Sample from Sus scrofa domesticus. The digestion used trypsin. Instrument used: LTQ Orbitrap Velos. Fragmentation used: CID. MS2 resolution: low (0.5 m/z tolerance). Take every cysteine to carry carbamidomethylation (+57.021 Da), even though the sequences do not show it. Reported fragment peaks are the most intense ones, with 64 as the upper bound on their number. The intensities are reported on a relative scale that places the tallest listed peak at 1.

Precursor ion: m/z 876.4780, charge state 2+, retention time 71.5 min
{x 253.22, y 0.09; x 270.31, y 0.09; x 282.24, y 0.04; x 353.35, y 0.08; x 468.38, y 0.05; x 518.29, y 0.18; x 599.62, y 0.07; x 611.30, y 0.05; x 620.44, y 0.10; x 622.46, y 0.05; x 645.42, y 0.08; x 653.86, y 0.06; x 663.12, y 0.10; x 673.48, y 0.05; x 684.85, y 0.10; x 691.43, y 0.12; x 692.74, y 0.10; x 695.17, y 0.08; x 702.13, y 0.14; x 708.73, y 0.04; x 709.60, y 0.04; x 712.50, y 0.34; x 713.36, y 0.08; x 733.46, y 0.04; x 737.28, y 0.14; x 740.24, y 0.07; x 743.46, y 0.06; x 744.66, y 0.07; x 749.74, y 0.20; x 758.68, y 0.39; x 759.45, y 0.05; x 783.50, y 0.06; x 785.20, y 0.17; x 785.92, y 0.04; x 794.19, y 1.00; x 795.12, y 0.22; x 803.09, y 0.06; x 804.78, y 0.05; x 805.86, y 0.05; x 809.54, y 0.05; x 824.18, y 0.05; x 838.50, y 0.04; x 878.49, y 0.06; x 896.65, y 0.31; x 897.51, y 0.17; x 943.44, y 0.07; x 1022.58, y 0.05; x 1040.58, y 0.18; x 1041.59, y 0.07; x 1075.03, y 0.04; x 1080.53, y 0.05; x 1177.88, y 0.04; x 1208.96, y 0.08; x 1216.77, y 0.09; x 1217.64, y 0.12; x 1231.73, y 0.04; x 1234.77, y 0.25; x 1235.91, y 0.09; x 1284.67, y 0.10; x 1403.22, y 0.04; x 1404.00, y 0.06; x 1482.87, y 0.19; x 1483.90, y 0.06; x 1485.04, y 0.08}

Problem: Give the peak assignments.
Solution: y5 at 518.29; y10 at 943.44; y11 +P at 1040.58; y13 +PF at 1284.67; y15 +PT at 1482.87; b2 +LR at 270.31; b4 +PT at 468.38; b6 +PF at 712.50; b7 +P at 809.54; b8 +S at 896.65; b12 at 1234.77; b14 2+ +PA at 702.13; b15 2+ +L at 758.68; b16 2+ +A at 794.19; y9-H2O at 838.50; y11-H2O at 1022.58; b2-NH3 at 253.22; b8-H2O at 878.49; b12-H2O at 1216.77; b12-NH3 at 1217.64; b6 iso1 at 713.36; b8 iso1 at 897.51; y11 iso1 at 1041.59; b12 iso1 at 1235.91; y15 iso1 at 1483.90

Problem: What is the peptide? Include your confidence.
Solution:
#1 LRPTPFPSPGPSPALAF	0.99

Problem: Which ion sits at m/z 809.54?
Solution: Peak at m/z 809.54, assigned b7: the first 7 residues (LRPTPFP), charge 1+.

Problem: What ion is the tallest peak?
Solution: m/z 794.19 is assigned as b16 2+, that is, the first 16 residues (LRPTPFPSPGPSPALA), charge 2+.

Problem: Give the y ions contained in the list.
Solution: y5, y10, y11, y13 and y15.

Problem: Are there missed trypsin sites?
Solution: None were missed.